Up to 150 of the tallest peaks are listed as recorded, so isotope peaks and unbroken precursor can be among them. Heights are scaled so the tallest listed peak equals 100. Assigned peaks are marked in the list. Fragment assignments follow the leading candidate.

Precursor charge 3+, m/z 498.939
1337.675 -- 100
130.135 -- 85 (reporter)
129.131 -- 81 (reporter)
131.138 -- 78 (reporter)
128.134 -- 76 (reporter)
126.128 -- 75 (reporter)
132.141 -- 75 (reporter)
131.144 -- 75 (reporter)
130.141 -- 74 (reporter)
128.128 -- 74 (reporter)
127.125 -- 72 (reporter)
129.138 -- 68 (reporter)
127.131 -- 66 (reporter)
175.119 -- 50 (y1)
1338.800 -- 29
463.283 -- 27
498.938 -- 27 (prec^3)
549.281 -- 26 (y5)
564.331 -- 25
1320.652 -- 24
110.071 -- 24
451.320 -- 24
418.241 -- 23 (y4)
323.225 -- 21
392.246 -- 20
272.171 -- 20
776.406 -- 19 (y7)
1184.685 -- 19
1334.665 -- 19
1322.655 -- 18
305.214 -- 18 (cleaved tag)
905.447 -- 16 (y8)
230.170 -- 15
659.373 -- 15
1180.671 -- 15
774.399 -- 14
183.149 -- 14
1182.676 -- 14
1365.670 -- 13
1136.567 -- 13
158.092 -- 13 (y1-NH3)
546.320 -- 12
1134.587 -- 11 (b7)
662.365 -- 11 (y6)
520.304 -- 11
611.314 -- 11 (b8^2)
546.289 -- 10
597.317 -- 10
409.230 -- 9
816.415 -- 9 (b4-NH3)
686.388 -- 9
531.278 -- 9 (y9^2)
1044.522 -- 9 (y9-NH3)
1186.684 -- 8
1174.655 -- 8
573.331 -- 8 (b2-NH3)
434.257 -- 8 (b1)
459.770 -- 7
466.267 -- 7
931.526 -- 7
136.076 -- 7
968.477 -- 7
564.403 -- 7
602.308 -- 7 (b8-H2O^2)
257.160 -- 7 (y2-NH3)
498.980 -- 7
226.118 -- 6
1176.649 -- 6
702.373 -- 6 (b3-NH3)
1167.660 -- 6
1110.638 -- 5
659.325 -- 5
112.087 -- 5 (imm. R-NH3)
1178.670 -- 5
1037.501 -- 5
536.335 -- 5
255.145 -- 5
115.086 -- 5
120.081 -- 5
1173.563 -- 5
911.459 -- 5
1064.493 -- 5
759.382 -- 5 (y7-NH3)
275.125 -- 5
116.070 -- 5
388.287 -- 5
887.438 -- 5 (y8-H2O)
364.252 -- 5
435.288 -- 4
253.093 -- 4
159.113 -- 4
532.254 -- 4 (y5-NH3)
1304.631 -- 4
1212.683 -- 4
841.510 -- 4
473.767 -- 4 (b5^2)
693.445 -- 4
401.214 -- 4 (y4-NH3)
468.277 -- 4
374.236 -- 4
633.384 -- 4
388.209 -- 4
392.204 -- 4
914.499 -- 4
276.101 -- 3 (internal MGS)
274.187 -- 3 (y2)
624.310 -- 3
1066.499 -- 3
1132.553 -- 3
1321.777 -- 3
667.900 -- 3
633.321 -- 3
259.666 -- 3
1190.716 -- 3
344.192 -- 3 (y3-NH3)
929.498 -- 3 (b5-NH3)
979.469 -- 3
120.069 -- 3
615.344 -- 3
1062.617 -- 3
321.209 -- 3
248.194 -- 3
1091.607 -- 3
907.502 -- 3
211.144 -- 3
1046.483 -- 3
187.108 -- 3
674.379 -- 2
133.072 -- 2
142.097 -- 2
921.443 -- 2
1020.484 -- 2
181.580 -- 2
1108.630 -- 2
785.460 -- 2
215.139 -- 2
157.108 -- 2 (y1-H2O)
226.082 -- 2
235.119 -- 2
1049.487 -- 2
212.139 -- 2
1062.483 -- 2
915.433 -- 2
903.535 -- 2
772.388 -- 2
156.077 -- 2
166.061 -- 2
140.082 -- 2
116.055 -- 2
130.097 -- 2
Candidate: (tmtpro)-ERENLMGSVR, probability 0.99
Mods: a TMTpro tag on the N-terminus
Formula: C55[13C]7H108N18[15N]2O20S
Calculated mass: 1493.7945 Da
Bond coverage: 9 of 9
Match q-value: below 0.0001
Protein match: Golgi SNAP receptor complex member 1 (Gosr1, O88630)
Protein's organism: Mus musculus
Order not fixed by the main ion series: none

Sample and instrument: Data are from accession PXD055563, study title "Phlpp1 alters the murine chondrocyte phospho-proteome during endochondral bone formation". This one is from Mus musculus. Recorded for this sample: material: chondrocytes; extract: total protein (unenriched); fraction: 06. Digestion was done with trypsin. MS instrument: Orbitrap Fusion Lumos.